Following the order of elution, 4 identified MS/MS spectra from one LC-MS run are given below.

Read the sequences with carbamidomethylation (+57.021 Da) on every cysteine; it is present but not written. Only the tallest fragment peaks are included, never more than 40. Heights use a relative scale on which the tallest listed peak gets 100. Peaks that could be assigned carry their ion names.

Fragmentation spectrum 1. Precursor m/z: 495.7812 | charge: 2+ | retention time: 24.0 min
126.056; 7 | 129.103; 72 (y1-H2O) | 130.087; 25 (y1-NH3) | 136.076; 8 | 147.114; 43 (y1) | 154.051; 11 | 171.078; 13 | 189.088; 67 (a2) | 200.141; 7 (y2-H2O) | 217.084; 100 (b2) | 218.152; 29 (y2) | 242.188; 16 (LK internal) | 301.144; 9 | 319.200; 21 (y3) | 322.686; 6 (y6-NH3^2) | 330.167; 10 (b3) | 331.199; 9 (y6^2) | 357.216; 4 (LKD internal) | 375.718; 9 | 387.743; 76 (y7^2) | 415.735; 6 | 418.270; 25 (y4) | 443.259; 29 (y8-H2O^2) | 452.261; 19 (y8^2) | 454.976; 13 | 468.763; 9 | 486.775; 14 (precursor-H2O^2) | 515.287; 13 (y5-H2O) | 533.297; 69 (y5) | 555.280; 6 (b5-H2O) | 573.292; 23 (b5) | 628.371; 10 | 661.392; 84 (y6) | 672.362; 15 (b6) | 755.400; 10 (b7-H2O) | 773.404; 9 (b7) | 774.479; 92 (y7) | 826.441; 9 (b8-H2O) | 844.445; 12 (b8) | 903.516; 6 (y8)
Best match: SELKDVTAK [secure, 99%]
Precursor mass error: +8.6 ppm
Bond coverage: 8 of 8

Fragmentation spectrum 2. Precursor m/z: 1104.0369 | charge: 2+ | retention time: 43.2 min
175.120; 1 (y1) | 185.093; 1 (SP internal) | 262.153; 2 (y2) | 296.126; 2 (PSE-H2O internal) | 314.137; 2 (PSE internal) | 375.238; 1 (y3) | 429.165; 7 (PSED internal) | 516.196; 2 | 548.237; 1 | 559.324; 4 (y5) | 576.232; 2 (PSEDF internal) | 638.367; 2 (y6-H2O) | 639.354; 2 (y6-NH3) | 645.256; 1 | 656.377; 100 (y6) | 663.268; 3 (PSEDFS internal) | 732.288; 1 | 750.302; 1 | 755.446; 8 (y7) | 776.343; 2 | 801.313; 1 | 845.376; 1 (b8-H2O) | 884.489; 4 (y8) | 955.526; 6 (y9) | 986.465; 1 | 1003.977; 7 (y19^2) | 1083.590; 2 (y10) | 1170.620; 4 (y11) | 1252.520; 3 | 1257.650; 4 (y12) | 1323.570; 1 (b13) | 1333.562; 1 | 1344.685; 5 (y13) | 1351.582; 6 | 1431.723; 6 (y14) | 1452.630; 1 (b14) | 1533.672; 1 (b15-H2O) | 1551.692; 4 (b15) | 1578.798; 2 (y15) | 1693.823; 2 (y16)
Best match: ISPSEDFSSSSQAEVPPSLSR [secure, 99%]
Precursor mass error: +9.2 ppm
Bond coverage: 16 of 20

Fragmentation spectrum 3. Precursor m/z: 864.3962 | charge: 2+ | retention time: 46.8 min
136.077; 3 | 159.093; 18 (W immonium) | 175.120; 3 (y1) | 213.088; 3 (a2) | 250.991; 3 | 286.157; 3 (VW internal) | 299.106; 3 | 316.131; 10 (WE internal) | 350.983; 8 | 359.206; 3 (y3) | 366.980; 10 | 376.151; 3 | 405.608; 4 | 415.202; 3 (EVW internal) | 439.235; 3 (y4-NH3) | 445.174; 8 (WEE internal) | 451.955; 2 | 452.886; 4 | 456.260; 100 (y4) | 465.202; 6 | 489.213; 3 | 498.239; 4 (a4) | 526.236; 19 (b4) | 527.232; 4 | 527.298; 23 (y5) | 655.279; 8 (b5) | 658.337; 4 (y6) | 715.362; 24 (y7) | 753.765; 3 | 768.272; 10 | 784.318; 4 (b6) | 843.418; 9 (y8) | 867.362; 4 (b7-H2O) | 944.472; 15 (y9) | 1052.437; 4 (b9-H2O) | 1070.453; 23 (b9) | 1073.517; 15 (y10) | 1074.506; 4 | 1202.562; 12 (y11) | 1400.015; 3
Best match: (pyro)-QEVWEETQGMAPPSR [secure, 99%]
Precursor mass error: +9.1 ppm
Bond coverage: 10 of 14

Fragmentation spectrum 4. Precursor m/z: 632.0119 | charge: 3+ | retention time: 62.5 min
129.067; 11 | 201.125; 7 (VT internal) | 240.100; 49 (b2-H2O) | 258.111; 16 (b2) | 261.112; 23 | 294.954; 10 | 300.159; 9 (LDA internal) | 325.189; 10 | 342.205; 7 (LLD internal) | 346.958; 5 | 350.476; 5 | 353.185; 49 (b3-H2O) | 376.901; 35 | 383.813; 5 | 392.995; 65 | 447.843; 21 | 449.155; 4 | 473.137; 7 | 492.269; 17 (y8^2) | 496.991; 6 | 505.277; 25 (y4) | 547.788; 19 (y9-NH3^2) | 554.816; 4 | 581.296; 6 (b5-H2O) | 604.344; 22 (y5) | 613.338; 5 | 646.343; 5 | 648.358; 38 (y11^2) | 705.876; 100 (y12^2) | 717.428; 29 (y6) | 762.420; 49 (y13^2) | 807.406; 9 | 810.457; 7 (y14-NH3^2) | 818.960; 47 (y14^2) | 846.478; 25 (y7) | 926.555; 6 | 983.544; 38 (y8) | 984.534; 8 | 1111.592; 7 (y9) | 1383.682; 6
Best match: Q(deam)QLLDALQHELVTTQR [probable, 90%] / QQ(deam)LLDALQHELVTTQR [outside chance, 10%]
Localization is not certain.
Precursor mass error: +9.6 ppm
Bond coverage: 10 of 15

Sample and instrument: Derived from Homo sapiens. The peptide ions were fragmented by HCD.